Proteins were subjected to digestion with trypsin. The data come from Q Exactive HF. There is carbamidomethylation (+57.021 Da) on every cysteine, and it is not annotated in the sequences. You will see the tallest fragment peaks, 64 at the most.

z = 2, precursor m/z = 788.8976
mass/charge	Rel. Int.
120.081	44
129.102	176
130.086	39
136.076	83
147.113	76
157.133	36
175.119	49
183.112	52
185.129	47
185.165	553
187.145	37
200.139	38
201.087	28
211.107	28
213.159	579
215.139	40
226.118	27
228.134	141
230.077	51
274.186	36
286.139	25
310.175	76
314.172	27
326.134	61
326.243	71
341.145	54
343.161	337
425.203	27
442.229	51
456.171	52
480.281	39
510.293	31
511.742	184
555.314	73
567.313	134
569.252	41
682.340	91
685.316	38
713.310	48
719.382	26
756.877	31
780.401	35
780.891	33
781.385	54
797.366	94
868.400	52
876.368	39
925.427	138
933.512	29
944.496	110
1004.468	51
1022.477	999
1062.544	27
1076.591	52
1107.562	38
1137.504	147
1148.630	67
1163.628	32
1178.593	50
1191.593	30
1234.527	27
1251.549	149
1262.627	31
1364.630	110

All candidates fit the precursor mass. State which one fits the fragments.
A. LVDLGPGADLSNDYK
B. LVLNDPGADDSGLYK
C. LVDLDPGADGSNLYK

B
Totals of matched b and y ions: 6 for A, 17 for B and 4 for C.

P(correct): 0.99
Annotation:
- y1-H2O, 129.102
- y1-NH3, 130.086
- imm. Y, 136.076
- y1, 147.113
- a2, 185.165
- internal LN-CO, 200.139
- b2, 213.159
- internal PGA, 226.118
- internal LN, 228.134
- internal ND, 230.077
- y2, 310.175
- b3, 326.243
- internal DPGA, 341.145
- internal LND, 343.161
- internal VLND, 442.229
- internal PGADD, 456.171
- y4, 480.281
- y10^2+, 511.742
- b5, 555.314
- y5, 567.313
- y11^2+, 569.252
- y6, 682.340
- y7, 797.366
- y8, 868.400
- y9, 925.427
- y10-H2O, 1004.468
- y10, 1022.477
- y11, 1137.504
- y12-NH3, 1234.527
- y12, 1251.549
- y13, 1364.630